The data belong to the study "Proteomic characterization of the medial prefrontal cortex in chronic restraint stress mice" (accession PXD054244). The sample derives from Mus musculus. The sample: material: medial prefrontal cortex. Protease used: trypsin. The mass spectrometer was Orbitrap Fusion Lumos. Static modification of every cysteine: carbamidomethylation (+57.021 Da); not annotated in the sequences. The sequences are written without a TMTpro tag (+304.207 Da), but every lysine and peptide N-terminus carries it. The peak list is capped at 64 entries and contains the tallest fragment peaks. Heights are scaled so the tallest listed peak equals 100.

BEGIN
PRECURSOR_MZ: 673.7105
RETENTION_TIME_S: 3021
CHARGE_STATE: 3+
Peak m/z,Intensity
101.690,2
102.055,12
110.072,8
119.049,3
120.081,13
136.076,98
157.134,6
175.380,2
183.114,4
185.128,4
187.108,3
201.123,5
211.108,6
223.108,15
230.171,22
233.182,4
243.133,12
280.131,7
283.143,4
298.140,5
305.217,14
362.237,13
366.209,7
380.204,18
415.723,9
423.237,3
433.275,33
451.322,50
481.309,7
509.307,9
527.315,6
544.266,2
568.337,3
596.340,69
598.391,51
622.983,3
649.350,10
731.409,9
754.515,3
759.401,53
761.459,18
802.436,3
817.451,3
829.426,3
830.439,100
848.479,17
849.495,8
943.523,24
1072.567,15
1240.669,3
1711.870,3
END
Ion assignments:
y_1: 451.322
y_2: 598.391
y_3: 761.459
y_4: 848.479
b_1: 433.275
b_2: 596.340
b_3: 759.401
b_4: 830.439
b_5: 943.523
b_6: 1072.567
b_8-H2O: 1240.669
a_2: 568.337
a_3: 731.409
int(AL-CO): 157.134
int(AL): 185.128
int(VS): 187.108
int(LE): 243.133
imm. E: 102.055
imm. F: 120.081
imm. Y: 136.076
intact tag: 305.217
Leading candidate: QYYALEVSYFK
Confidence: very strong
Modified residues: only the fixed ones; Precursor error: +4.3 ppm; Matched intensity: 76%; Cleavages seen: 10 of 10; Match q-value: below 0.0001; Protein: COP9 signalosome complex subunit 5 (Cops5, O35864); Location: 220-230; Observed mass: 2018.110 Da; Order not fixed by the main ion series: none